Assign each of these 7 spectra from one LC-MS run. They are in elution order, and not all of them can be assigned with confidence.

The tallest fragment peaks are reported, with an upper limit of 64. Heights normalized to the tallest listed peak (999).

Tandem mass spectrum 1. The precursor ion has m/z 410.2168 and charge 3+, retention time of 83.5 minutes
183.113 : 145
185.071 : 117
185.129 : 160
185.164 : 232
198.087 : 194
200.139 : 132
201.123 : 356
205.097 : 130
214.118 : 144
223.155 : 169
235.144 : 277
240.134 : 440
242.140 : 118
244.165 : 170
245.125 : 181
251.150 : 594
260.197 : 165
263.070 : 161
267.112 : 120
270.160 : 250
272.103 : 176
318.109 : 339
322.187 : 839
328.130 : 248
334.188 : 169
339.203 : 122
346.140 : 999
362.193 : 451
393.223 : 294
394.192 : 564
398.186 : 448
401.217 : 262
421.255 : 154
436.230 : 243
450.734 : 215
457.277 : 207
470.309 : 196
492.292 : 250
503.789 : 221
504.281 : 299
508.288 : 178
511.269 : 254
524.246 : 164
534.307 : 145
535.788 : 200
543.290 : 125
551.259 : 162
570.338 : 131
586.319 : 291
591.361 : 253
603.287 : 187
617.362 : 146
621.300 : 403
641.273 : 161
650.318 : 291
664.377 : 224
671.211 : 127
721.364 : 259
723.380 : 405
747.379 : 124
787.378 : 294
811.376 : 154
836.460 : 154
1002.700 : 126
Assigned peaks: 198.09 -> b3-18 | 260.20 -> y2 | 362.19 -> y6-64^2 | 394.19 -> y6^2 | 450.73 -> y7^2 | 457.28 -> y4-64 | 503.79 -> y9-64^2 | 535.79 -> y9^2 | 586.32 -> y5-64 | 650.32 -> y5 | 723.38 -> y6-64 | 787.38 -> y6 | 836.46 -> y7-64
Best match: GTGLLHEM[Oxidation]NLK (0.90)
Elemental formula: C52H89N15O17S; Cleavages seen: 5 of 10

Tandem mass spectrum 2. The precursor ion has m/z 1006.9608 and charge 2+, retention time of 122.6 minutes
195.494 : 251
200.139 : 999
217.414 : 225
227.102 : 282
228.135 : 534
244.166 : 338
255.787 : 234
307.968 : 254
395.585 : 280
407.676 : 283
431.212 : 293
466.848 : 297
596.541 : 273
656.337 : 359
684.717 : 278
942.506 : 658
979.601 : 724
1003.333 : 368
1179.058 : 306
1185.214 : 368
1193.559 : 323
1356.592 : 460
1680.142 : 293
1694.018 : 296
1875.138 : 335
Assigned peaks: -
Best match: no reliable match

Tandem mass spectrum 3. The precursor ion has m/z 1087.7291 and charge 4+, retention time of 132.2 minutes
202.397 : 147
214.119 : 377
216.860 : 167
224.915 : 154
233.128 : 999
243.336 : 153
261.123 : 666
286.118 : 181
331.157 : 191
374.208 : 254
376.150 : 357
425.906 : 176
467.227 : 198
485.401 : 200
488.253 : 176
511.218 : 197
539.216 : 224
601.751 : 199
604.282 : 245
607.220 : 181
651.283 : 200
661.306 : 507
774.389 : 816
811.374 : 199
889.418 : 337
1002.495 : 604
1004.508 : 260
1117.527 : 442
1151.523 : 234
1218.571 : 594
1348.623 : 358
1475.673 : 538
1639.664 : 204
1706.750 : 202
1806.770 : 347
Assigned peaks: 214.12 -> internal NV | 233.13 -> internal PY-28 | 261.12 -> internal PY | 331.16 -> y5^2 | 374.21 -> internal PYI | 376.15 -> b3 | 467.23 -> y3 | 488.25 -> internal PYIN | 511.22 -> a4 | 539.22 -> b4 | 604.28 -> y4 | 661.31 -> y5 | 774.39 -> y6 | 889.42 -> y7 | 1002.50 -> y8 | 1117.53 -> y9 | 1218.57 -> y10 | 1475.67 -> y13 | 1806.77 -> y16
Best match: YDPYINVDPGTM[Oxidation]SPYQHGEVYVTDDGAETDLDLGHYER (0.90)
Elemental formula: C190H271N47O69S; Cleavages seen: 12 of 37

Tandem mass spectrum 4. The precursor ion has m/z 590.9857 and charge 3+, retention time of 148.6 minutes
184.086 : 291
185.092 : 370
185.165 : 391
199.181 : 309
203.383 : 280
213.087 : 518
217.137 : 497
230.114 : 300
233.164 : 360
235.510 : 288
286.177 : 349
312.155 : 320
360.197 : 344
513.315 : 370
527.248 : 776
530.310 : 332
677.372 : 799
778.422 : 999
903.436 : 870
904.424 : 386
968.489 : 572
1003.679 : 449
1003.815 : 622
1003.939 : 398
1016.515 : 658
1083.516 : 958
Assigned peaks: -
Best match: no reliable match

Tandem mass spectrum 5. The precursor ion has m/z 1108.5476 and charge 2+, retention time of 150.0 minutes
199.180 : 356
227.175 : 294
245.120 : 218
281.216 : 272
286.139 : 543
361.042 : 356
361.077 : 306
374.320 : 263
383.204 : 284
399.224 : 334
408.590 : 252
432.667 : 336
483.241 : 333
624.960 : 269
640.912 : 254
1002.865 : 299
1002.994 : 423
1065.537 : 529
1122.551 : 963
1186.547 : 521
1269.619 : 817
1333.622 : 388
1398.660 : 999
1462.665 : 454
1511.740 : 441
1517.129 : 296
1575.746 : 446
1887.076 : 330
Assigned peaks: 199.18 -> a2 | 227.18 -> b2 | 286.14 -> internal DGL | 383.20 -> y3-17 | 399.22 -> internal DGLI | 1065.54 -> y9-64 | 1122.55 -> y10-64 | 1186.55 -> y10 | 1269.62 -> y11-64 | 1333.62 -> y11 | 1398.66 -> y12-64 | 1462.67 -> y12 | 1511.74 -> y13-64 | 1575.75 -> y13
Best match: LLEDGLIEFGPDEIM[Oxidation]QPQR (0.90)
Elemental formula: C97H154N24O33S; Cleavages seen: 5 of 18

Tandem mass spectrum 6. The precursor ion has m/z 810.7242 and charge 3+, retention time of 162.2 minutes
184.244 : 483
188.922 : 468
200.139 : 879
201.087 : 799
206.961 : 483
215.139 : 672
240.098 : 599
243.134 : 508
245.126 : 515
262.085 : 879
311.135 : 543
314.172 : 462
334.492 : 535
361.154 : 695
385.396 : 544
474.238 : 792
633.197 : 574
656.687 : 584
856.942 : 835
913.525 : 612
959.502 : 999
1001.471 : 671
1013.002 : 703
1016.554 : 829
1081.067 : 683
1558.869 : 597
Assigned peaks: 262.09 -> b2 | 361.15 -> b3 | 474.24 -> b4 | 1001.47 -> b9
Best match: M[Oxidation]NVLIDQNGILEQFDGYM[Oxidation]GLK (0.60)

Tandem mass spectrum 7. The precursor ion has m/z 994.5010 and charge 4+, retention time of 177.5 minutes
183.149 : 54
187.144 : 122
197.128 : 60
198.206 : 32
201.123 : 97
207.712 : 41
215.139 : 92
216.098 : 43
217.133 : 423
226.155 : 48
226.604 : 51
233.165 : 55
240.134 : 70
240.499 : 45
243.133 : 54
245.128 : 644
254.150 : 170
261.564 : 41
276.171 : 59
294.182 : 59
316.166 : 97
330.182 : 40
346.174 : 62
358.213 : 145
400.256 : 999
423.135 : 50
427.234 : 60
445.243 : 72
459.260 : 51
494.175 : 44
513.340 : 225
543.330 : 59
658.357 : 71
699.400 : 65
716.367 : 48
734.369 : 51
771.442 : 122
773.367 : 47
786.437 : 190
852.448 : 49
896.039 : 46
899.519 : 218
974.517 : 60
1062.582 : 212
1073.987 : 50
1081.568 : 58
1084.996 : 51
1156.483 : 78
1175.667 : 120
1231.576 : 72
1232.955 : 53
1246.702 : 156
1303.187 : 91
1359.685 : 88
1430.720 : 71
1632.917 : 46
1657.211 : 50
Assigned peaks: 187.14 -> a2 | 197.13 -> b2-18 | 201.12 -> internal IS | 215.14 -> b2 | 217.13 -> internal PF-28 | 240.13 -> internal APA | 245.13 -> internal PF | 254.15 -> internal PGV | 276.17 -> internal FK | 294.18 -> b3-18 | 316.17 -> internal PAF | 346.17 -> internal TPF | 358.21 -> internal PFI | 400.26 -> y4 | 423.14 -> internal GSMM[Oxidation] | 445.24 -> internal PFIS | 459.26 -> b4 | 513.34 -> y5 | 543.33 -> internal PAFKV | 658.36 -> internal PAFKVD | 699.40 -> y7 | 786.44 -> y8 | 899.52 -> y9 | 974.52 -> y18^2 | 1062.58 -> y10 | 1081.57 -> y20^2 | 1175.67 -> y11 | 1246.70 -> y12 | 1303.19 -> y24^2
Best match: LTPFISSMGSMM[Oxidation]APAFKVDISEDEKAIYLSADIPGVK (0.30); alternatively LTPFISSM[Oxidation]GSMMAPAFKVDISEDEKAIYLSADIPGVK (0.30); alternatively LTPFISSMGSM[Oxidation]MAPAFKVDISEDEKAIYLSADIPGVK (0.30)

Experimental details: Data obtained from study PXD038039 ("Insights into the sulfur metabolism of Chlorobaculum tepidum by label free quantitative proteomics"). The sample is from Chlorobaculum tepidum TLS. Experimental condition: material: whole cell lysate; time: 40 hours post incubation. enzyme=trypsin. The peptide ions were fragmented by HCD.